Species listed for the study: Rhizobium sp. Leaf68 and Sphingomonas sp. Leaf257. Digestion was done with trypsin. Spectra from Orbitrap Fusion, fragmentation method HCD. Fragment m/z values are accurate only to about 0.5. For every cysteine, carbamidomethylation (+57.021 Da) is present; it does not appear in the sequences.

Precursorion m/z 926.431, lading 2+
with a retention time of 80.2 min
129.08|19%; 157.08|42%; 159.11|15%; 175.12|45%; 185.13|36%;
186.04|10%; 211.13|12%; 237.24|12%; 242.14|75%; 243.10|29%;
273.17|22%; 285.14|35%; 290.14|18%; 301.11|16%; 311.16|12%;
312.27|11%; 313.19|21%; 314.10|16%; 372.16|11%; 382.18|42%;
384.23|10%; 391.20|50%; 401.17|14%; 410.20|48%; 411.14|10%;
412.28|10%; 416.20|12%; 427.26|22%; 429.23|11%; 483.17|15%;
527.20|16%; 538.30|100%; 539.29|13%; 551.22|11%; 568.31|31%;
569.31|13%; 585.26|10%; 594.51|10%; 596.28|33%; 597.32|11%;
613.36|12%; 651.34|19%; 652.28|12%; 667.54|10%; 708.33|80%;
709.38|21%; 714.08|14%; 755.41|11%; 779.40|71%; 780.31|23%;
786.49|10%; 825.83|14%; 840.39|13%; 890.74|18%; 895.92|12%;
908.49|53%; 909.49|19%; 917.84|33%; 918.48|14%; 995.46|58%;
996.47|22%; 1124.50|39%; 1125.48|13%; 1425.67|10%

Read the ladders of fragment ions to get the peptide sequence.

The precursor ion (m/z 926.431, charge 2+) has a neutral mass of 1850.847 Da.

y ions, from the C-terminus, starting at water plus a proton (19.018):
y1 175.12: +156.10 = R
y2 290.14: +115.02 = D
y3 391.20: +101.06 = T
y4 538.30: +147.10 = F
y5 651.34: +113.04 = L/I
y6 708.33: +56.99 = G
y7 779.40: +71.07 = A
y8 908.49: +129.09 = E
y9 995.46: +86.97 = S
y10 1124.50: +129.04 = E
y12 1425.67: +301.17 = a gap consistent with D + W
The whole peptide (MH+) lies 426.18 above the last y ion, matching unidentified residues

b ladder from the N-terminus, baseline proton = 1.007:
b2 185.13: +184.12 = a gap consistent with A + L/I, or P + S
b3 242.14: +57.01 = G
b4 313.19: +71.05 = A
b5 427.26: +114.07 = N
b6 613.36: +186.10 = W

Joining the ladders at b 613.36 and y 1124.50: 115.00 = D

Sequence with mass gaps: (184.12 Da)GANWDESEAGLFTDR. L is written for L/I.

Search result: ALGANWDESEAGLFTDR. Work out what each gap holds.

AL accounts for the 184.12 gap (calc. 184.121).
The whole peptide comes to 1850.844 Da, against 1850.847 measured.

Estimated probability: 99%
Ion assignments: 175.12 [y1+]; 290.14 [y2+]; 391.20 [y3+]; 538.30 [y4+]; 651.34 [y5+]; 708.33 [y6+]; 779.40 [y7+]; 908.49 [y8+]; 995.46 [y9+]; 1124.50 [y10+]; 1425.67 [y12+]; 185.13 [b2+]; 242.14 [b3+]; 313.19 [b4+]; 427.26 [b5+]; 613.36 [b6+]; 273.17 [y2-NH3+]; 410.20 [b5-NH3+]; 596.28 [b6-NH3+]; 840.39 [b8-NH3+]; 157.08 [a2+]; 285.14 [a4+]; 585.26 [a6+]; 917.84 [parent-H2O++]; 159.11 [immonium W]; 411.14 [b5-NH3+ 13C]; 539.29 [y4+ 13C]; 597.32 [b6-NH3+ 13C]; 709.38 [y6+ 13C]; 780.31 [y7+ 13C]; 909.49 [y8+ 13C]; 996.47 [y9+ 13C]; 1125.48 [y10+ 13C]